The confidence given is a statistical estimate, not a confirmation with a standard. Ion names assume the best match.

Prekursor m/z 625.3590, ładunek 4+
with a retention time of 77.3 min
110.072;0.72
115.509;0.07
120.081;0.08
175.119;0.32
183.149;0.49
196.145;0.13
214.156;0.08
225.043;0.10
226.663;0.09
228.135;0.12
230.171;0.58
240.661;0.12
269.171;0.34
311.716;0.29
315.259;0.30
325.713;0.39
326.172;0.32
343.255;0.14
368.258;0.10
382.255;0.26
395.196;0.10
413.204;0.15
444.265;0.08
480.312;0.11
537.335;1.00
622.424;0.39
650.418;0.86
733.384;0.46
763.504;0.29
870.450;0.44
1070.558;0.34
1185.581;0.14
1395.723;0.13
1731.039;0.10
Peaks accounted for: 175.12 y1 +R, 733.38 y6, 870.45 y7 +H, 1070.56 y9 +SI, 1185.58 y10 +D, 1395.72 y12 +PL, 343.26 b1 +(tmt)-I, 480.31 b2 +H, 240.66 b2^2, 537.34 b3 +G, 269.17 b3^2, 650.42 b4 +L, 325.71 b4^2, 763.50 b5 +I, 382.26 b5^2, 315.26 a1, 622.42 a4, 228.14 int VQ, 326.17 int PLD, 413.20 int PLDS, 110.07 immonium H, 230.17 whole tag
Best hit: (tmt)-IHGLIVQLPLDSIHTINTER
Conf.: firm, 99%
Modified residues: a TMT 6/10/11-plex tag on the N-terminus | Monoisotopic mass: 2497.4219 Da | Error: -6.0 ppm | Matched intensity: 82% | Backbone bonds with an ion: 11 of 19 | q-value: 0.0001 | From protein: C-1-tetrahydrofolate synthase, cytoplasmic (mthfd1b, Q7ZVV5) | Protein positions: 93-112 | Organism: Danio rerio | Neutral mass: 2497.407 Da | Order not fixed by the main ion series: V6-L8, P9-L10, S12-I13, T15-E19

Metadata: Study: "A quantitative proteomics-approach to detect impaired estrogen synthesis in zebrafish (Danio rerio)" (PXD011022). Sampled organism(s): Danio rerio. Conditions of this sample: material: liver; time: 21 days exposure. The enzyme used for digestion was trypsin. Data were collected on Q Exactive.